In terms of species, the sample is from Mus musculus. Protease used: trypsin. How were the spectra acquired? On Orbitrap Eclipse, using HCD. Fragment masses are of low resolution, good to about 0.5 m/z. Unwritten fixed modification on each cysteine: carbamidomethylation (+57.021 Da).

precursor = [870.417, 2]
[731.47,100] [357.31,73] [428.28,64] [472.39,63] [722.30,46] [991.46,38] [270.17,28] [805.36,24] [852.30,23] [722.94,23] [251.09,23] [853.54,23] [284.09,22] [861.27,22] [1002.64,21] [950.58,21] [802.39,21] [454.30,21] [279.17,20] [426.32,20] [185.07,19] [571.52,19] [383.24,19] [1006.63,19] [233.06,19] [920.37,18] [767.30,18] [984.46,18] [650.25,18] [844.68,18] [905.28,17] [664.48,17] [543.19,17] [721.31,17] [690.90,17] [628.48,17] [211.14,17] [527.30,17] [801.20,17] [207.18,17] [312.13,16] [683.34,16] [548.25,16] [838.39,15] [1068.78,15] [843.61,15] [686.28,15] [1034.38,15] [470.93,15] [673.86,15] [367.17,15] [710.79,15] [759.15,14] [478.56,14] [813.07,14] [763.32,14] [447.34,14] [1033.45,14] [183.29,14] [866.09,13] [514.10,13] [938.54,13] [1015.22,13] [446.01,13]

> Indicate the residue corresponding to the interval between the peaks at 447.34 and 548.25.
Spacing 100.91 -> threonine (T), residue mass 101.05.

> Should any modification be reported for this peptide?
None to report.

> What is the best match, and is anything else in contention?
- YDPATNSWDYVAPLK	confident, 99%

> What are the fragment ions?
y13(2+) 731.47, y3 357.31, y4 428.28, y8 991.46, y7 805.36, a2 251.09, precursor-H2O(2+) 861.27, b2 279.17, y5 527.30, b5 548.25, b4 447.34, b9-NH3 1033.45

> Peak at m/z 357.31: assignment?
The peak at m/z 357.31 comes from y3, that is, the last 3 residues (PLK), charge 1+.